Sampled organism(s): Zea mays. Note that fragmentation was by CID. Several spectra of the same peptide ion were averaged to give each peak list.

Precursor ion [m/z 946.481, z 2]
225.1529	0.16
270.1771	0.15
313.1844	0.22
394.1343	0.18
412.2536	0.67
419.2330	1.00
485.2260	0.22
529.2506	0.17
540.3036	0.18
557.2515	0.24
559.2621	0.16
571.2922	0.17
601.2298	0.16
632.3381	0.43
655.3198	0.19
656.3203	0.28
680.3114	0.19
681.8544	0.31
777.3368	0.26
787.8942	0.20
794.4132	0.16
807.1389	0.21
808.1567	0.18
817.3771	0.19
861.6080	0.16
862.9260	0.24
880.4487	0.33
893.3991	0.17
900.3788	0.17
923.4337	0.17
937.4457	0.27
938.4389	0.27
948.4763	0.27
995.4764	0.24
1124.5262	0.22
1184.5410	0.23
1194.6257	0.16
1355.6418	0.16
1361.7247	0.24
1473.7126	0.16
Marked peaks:
* 419.2330 = y3
* 632.3381 = y5
* 880.4487 = y7
* 995.4764 = y8
* 1124.5262 = y9
* 270.1771 = b3
* 412.2536 = b5
* 540.3036 = b6
* 655.3198 = b7
* 1473.7126 = b14
* 937.4457 = parent-H2O^2+
Peptide matches:
1. AVVAAQDLEDTFNVPFR	0.99
Calculated mass: 1890.9476 Da
Residues the ladder does not order: A1-V3, T11-F12, N13-V14, P15-R17